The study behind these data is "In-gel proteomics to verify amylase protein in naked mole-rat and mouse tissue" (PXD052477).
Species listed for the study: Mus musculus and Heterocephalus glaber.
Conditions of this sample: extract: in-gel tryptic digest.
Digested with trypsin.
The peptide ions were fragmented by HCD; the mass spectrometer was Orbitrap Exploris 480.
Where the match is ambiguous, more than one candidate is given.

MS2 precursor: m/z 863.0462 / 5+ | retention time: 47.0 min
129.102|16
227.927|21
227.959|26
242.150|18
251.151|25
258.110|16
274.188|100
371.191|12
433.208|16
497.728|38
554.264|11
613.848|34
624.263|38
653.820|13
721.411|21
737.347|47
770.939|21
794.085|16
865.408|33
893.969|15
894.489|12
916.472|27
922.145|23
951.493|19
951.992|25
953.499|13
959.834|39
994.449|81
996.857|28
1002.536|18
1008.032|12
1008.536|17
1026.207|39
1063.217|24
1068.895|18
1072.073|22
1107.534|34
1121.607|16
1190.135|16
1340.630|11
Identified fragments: 274.19 [y2] | 613.85 [y11++] | 721.41 [y13++] | 770.94 [y14++] | 893.97 [y16++] | 951.49 [y17++] | 1008.03 [y18++] | 1072.07 [y19++] | 1121.61 [y20++] | 1190.14 [y21++] | 922.15 [y24+++] | 959.83 [y25+++] | 1002.54 [y26+++] | 1026.21 [y27+++] | 1068.90 [y28+++] | 251.15 [b2] | 624.26 [b5] | 737.35 [b6] | 865.41 [b7] | 433.21 [b7++] | 994.45 [b8] | 497.73 [b8++] | 1107.53 [b9] | 554.26 [b9++] | 653.82 [b11++] | 242.15 [internal IQ] | 258.11 [internal QE] | 371.19 [internal EIQ] | 951.99 [y17++ iso1] | 1008.54 [y18++ iso1]
First choice: LHDEEIQELQAQIQEQHVQIDMDVSKPDLTAALRDVR [0.90]
Formula: C183H300N54O64S
Calculated monoisotopic mass: 4310.1601 Da
Precursor error: +8.0 ppm
Bond coverage: 20 of 36
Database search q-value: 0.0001
Organism: Heterocephalus glaber